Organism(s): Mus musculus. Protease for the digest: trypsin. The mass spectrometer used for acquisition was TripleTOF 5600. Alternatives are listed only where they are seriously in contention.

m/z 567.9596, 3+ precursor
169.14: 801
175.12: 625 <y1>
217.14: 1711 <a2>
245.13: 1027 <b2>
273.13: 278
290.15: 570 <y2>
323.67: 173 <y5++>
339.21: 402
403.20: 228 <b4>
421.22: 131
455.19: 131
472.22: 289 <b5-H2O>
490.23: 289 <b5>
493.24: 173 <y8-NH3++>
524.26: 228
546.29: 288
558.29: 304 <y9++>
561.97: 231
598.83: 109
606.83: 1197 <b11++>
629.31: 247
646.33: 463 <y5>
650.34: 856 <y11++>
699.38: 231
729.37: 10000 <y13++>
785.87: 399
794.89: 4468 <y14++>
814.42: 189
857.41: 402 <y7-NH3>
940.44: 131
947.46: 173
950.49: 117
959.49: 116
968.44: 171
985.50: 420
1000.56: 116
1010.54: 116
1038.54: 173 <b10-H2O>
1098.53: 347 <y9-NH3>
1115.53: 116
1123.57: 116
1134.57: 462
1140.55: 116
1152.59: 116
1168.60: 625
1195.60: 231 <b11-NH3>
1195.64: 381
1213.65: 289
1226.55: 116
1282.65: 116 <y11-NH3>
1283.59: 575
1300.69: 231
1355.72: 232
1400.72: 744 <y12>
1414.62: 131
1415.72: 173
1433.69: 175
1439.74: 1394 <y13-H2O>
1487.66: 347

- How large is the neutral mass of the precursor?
  M = (m/z − 1.00728) × 3 = 1700.857 Da.

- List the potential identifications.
  - IMGTSPLQIDRAEDR, probability 99%

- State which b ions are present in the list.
  b2, b4, b5 and b11.

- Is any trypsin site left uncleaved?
  Total missed: 1 (after R11).

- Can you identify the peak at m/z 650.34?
  The peak at m/z 650.34 is the ion y11++, which here means the last 11 residues (SPLQIDRAEDR), charge 2+.